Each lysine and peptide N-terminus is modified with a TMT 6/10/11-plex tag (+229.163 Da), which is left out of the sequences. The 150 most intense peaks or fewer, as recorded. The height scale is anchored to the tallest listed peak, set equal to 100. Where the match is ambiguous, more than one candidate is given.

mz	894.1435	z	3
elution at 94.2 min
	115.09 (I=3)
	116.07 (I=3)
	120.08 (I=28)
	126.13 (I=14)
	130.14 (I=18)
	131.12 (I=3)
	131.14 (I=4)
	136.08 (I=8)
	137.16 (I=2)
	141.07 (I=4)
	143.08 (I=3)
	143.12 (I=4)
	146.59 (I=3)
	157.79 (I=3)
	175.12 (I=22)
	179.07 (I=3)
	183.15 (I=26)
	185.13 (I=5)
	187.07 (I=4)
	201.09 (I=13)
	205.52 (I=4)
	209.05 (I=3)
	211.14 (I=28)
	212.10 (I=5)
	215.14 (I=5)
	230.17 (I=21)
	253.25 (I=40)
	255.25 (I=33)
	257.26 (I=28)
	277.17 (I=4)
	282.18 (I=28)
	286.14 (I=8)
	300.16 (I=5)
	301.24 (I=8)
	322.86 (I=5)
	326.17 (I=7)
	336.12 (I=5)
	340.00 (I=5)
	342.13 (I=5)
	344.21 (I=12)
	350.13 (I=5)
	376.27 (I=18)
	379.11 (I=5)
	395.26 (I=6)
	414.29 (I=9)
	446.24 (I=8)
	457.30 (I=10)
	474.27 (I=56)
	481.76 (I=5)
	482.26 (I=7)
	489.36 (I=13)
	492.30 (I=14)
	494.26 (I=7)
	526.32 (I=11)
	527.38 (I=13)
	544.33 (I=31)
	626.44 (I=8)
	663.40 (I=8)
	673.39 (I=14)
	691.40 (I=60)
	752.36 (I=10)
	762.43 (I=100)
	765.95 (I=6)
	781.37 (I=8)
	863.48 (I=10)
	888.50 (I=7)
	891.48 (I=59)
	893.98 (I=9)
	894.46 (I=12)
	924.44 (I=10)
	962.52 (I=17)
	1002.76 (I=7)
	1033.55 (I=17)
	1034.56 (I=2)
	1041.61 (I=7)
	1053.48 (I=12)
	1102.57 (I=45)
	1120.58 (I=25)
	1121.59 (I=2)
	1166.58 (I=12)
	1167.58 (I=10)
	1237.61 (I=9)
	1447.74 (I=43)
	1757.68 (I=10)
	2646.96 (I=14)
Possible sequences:
- NLSFAEAASLPLAIETAYDGLER, 99%
Precursor error: +4.8 ppm | Intensity explained: 69%
Identified fragments:
- 115.09: AA-28 internal
- 120.08: imm. F
- 126.13: reporter
- 130.14: reporter
- 131.14: reporter
- 136.08: imm. Y
- 143.08: AA internal
- 175.12: y1
- 183.15: LP-28 internal
- 185.13: LA internal
- 201.09: AE internal
- 211.14: LP internal
- 230.17: intact tag
- 282.18: PLA internal
- 286.14: DGL internal
- 300.16: GLE internal
- 336.12: YDG internal
- 344.21: b1
- 395.26: LPLA internal
- 457.30: b2
- 474.27: y4
- 526.32: b3-18
- 544.33: b3
- 663.40: a4
- 673.39: b4-18
- 691.40: b4
- 752.36: y6
- 762.43: b5
- 863.48: a6
- 891.48: b6
- 924.44: y8
- 962.52: b7
- 1033.55: b8
- 1034.56: b8 13C
- 1053.48: y9
- 1102.57: b9-18
- 1120.58: b9
- 1121.59: b9 13C
- 1166.58: y10
- 1167.58: y10 13C
- 1237.61: y11
- 1447.74: y13

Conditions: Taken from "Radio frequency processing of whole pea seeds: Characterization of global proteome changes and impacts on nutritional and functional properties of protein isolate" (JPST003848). The sample material stems from Lathyrus oleraceus subsp. oleraceus. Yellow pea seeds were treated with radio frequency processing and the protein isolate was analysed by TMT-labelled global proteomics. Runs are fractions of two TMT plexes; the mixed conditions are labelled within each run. Sample conditions: material: seed protein isolate. For digestion, trypsin was used. Source instrument: Q Exactive.